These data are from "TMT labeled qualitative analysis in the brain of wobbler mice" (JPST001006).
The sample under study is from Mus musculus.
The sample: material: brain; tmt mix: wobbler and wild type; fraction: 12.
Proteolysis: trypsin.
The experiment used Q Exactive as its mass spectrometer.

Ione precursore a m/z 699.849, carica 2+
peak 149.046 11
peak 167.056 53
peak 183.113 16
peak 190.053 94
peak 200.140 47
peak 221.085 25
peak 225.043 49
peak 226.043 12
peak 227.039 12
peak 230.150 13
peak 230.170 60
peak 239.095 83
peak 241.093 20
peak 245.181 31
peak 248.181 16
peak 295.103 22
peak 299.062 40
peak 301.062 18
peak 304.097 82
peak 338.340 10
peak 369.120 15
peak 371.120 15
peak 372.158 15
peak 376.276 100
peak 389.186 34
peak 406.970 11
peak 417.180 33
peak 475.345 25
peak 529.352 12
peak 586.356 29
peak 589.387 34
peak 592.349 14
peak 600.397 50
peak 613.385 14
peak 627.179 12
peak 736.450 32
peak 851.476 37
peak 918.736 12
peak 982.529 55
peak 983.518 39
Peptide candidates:
* [+42.0106]-M[+15.9949]NIMDFNVK[+229.1629] (almost certain, 99%)
Elemental formula: C58[13C]4H100N13[15N]O18S2 | Intensity explained: 45% | From protein: Endophilin-B1 (Sh3glb1, Q9JK48) | Taxon: Mus musculus | Stretches of unproven order: none
Fragment ions: 376.276 is y1, 475.345 is y2, 589.387 is y3, 736.450 is y4, 851.476 is y5, 982.529 is y6, 190.053 is b1, 304.097 is b2, 417.180 is b3, 389.186 is a3, 230.170 is intact tag